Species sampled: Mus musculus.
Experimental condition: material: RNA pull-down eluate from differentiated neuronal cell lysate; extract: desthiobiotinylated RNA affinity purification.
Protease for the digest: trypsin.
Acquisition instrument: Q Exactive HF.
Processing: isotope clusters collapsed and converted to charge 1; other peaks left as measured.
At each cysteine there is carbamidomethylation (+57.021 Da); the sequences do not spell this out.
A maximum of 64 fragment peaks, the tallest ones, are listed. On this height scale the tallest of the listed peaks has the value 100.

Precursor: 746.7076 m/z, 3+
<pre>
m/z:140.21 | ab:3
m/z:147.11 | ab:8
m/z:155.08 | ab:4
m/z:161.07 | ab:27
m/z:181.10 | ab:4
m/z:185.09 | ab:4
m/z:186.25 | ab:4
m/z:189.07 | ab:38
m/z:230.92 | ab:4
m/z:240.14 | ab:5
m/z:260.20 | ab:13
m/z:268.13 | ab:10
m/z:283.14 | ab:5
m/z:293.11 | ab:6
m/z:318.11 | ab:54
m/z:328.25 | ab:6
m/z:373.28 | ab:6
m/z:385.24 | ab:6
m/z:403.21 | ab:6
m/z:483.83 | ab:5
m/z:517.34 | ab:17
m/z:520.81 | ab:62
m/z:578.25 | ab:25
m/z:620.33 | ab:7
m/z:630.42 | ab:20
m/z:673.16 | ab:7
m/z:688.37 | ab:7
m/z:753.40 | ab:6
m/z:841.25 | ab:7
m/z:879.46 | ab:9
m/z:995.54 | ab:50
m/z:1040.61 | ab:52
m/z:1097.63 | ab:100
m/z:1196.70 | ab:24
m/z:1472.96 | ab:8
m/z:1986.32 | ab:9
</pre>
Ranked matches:
  GMEFPSTYEVGPGQQLGSILK (confidence 99%)
Mods: none
Theoretical neutral mass: 2237.1038 Da
Precursor mass error: -1.3 ppm
Explained intensity: 74%
Bond coverage: 10 of 20
Protein match: Malonyl-CoA-acyl carrier protein transacylase, mitochondrial (Mcat, Q8R3F5)
Protein positions: 337-357
Species: Mus musculus
What each peak is: 147.11 y1, 155.08 int GP, 161.07 a2, 185.09 int PS, 189.07 b2, 260.20 y2, 283.14 int PGQ, 293.11 int YE, 318.11 b3, 373.28 y3, 517.34 y5, 520.81 y10²⁺, 578.25 int PSTYE, 630.42 y6, 1040.61 y10, 1097.63 y11, 1196.70 y12